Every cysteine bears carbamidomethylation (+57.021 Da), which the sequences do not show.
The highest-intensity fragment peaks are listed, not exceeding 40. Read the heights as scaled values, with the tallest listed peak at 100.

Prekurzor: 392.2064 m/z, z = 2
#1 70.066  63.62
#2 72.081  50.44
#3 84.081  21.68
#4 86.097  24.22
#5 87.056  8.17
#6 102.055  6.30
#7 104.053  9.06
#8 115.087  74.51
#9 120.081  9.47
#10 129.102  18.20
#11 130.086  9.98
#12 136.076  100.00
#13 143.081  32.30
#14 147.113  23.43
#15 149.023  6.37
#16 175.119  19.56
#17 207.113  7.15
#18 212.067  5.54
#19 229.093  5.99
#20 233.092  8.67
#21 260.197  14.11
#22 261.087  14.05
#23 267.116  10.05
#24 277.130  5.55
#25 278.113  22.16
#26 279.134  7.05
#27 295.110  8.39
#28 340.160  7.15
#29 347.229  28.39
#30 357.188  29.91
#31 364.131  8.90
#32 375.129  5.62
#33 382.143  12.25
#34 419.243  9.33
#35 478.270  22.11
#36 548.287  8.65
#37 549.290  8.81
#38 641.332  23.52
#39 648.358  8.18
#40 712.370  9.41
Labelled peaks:
mz,ion
147.113,y1
260.197,y2
347.229,y3
478.270,y4
641.332,y5
712.370,y6
143.081,b2
129.102,y1-H2O
130.086,y1-NH3
115.087,a2
267.116,internal-YM-CO
295.110,internal-YM
364.131,internal-YMS-H2O
382.143,internal-YMS
84.081,Imm-K-NH3
86.097,Imm-L/I
104.053,Imm-M
136.076,Imm-Y
Top candidate: AAYMSLK
Confidence in the match: 99%
Competing matches: -
Modified residues: none
Theoretical neutral mass: 782.3997 Da
Mass error: -1.8 ppm
Order taken from the database: none

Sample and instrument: Taxon: Segatella baroniae B14. Experimental condition: strain: B14; material: cells; medium: M2-B. Protein digestion was performed with trypsin. The spectra come from Q Exactive HF, and fragmentation was by HCD.